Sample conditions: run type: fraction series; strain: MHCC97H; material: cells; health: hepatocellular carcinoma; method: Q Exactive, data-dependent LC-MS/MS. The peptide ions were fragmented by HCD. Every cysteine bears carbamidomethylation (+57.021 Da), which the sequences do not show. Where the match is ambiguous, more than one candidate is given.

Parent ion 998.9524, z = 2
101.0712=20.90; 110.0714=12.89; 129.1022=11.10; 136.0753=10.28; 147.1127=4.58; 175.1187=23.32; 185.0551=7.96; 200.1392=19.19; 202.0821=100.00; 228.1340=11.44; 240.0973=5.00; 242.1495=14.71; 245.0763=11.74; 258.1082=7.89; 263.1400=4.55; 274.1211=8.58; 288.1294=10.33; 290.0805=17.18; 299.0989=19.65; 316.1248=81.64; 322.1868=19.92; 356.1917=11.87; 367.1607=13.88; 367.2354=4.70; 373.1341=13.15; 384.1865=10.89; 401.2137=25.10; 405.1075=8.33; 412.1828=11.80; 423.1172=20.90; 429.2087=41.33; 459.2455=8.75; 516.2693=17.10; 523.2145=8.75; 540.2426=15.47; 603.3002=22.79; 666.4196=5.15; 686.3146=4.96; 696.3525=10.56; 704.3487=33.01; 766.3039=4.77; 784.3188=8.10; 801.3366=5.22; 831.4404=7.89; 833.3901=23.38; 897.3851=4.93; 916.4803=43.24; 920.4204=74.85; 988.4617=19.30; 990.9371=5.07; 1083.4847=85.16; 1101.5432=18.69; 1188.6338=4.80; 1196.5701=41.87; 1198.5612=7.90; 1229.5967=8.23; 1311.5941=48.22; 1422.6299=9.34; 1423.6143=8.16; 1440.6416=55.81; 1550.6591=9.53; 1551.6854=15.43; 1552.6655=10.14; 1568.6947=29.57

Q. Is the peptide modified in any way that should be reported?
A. Nope.

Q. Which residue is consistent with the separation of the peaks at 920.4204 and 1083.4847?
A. For a gap of 163.0643, the match is tyrosine (Y), with residue mass 163.0633.

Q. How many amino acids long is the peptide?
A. Residue count: 17.

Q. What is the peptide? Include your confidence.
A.
1. SNNLQEDIYSETSGHFR: 99%

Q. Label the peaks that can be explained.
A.
m/z 101.07: imm. Q
m/z 110.07: imm. H
m/z 136.08: imm. Y
m/z 175.12: y1
m/z 185.06: b2-NH3
m/z 200.14: NL-CO internal
m/z 202.08: b2
m/z 228.13: NL internal
m/z 240.10: QE-H2O internal
m/z 242.15: LQ internal
m/z 245.08: ED internal
m/z 258.11: QE internal
m/z 288.13: a3
m/z 299.10: b3-NH3
m/z 316.12: b3
m/z 322.19: y2
m/z 356.19: NLQ internal
m/z 373.13: QED internal
m/z 401.21: a4
m/z 412.18: b4-NH3
m/z 429.21: b4
m/z 459.25: y3
m/z 516.27: y4
m/z 540.24: b5-NH3
m/z 603.30: y5
m/z 686.31: b6
m/z 704.35: y6
m/z 801.34: b7
m/z 833.39: y7
m/z 920.42: y8
m/z 1083.48: y9
m/z 1196.57: y10
m/z 1311.59: y11
m/z 1422.63: y12-H2O
m/z 1423.61: y12-NH3
m/z 1440.64: y12
m/z 1568.69: y13

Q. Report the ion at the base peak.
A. m/z: 202.0821 | Ion: b2 | Description: the first 2 residues (SN), charge 1+

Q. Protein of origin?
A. Annexin A10 (ANXA10, Q9UJ72), residues 136 to 152.

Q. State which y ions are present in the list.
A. y1, y2, y3, y4, y5, y6, y7, y8, y9, y10, y11, y12 and y13.

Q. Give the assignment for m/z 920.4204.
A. The signal at m/z 920.4204 corresponds to y8, namely the last 8 residues (SETSGHFR), charge 1+.